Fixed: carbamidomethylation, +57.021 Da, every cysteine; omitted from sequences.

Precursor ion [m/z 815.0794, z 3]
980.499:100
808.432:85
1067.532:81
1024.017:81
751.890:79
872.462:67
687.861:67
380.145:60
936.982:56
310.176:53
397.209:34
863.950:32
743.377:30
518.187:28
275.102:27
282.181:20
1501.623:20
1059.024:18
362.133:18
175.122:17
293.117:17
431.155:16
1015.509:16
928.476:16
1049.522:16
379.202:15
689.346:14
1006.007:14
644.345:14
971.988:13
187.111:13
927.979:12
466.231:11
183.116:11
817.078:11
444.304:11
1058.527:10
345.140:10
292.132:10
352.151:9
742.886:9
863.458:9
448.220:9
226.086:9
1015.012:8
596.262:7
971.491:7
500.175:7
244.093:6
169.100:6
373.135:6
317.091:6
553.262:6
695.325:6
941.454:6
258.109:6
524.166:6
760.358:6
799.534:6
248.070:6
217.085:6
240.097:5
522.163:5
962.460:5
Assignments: 444.304 (y(3)), 644.345 (y(10)(2+)), 687.861 (y(11)(2+)), 751.890 (y(12)(2+)), 808.432 (y(13)(2+)), 872.462 (y(14)(2+)), 936.982 (y(15)(2+)), 980.499 (y(16)(2+)), 1024.017 (y(17)(2+)), 1067.532 (y(18)(2+)), 310.176 (b(3)), 397.209 (b(4)), 941.454 (b(9)), 742.886 (y(12)-H2O(2+)), 743.377 (y(12)-NH3(2+)), 863.458 (y(14)-H2O(2+)), 863.950 (y(14)-NH3(2+)), 927.979 (y(15)-H2O(2+)), 928.476 (y(15)-NH3(2+)), 971.491 (y(16)-H2O(2+)), 971.988 (y(16)-NH3(2+)), 1015.012 (y(17)-H2O(2+)), 1015.509 (y(17)-NH3(2+)), 1058.527 (y(18)-H2O(2+)), 1059.024 (y(18)-NH3(2+)), 466.231 (b(5)-H2O), 553.262 (b(6)-H2O), 282.181 (a(3)), 240.097 (internal EQ-H2O), 248.070 (internal SC), 258.109 (internal EQ), 345.140 (internal SEQ)
Best match: (pyro)-QVVSSSEQLQSCQAEIIELRR
Conf.: 99%
Next best: none found
Modifications: cyclisation to pyroglutamate on the N-terminus; Calculated monoisotopic mass: 2442.2173 Da; Mass error: -0.4 ppm; Bond coverage: 10 of 20; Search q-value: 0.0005; Measured neutral mass: 2442.216 Da

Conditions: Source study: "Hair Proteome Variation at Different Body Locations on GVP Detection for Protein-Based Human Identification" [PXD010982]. Sample species: Homo sapiens. The study examines how the hair proteome varies between body locations (head, arm, pubic) and whether this affects detection of genetically variant peptides used for protein-based human identification. Single one-inch hairs from three individuals, four replicate hairs per body location, were analysed by bottom-up proteomics, including one replicate set prepared by protein/DNA co-extraction. Recorded for this sample: material: hair. Protein cleavage by trypsin. Instrument: Q Exactive (fragmentation by HCD).